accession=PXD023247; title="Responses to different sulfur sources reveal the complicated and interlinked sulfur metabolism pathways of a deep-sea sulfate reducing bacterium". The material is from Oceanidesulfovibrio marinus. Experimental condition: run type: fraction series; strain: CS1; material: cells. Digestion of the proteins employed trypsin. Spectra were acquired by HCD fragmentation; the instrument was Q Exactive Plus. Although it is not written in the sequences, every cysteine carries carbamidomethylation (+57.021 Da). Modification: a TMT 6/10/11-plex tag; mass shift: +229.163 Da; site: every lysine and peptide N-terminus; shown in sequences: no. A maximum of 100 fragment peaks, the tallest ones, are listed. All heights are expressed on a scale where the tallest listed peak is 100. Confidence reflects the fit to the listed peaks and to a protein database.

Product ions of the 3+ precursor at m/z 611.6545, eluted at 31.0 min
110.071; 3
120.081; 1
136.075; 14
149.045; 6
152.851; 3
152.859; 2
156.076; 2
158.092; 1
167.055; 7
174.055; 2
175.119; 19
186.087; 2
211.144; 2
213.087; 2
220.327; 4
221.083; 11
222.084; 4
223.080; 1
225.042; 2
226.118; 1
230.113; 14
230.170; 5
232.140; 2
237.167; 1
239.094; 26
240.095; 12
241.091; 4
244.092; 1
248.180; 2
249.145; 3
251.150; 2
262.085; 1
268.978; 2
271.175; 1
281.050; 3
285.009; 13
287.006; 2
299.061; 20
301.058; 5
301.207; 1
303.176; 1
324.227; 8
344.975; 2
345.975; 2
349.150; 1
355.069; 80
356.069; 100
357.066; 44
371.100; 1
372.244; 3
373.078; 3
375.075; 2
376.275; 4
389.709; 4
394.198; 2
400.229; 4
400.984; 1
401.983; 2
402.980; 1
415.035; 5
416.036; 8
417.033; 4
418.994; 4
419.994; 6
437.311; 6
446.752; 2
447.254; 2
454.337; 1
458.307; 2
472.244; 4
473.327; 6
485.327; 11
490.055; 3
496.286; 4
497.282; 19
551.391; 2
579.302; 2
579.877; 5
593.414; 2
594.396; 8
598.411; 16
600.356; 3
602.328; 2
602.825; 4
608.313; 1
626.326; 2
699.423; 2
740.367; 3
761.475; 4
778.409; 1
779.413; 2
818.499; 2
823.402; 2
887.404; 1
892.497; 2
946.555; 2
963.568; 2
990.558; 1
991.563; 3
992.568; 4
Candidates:
1. AALIYGQM[+15.9949]NEPPGAR	99%
Molecular formula: C77[13C]4H130N21[15N]O24S
Monoisotopic mass: 1831.9454 Da
Mass error: -2.0 ppm
Explained intensity: 18%
Bond coverage: 13 of 14
Protein: ATP synthase subunit beta (atpD, A0A6P1ZNR4)
Location: 209-223
Protein's organism: Oceanidesulfovibrio marinus
Stretches of unproven order: G13-A14
Interpreted peaks:
175.119 y1
303.176 y3
400.229 y4
497.282 y5
249.145 y5++
626.326 y6
740.367 y7
887.404 y8
301.207 b1
372.244 b2
485.327 b3
598.411 b4
761.475 b5
818.499 b6
946.555 b7
158.092 y1-NH3
608.313 y6-H2O
823.402 y8-CH4SO
136.075 imm(Y)
230.170 tag ion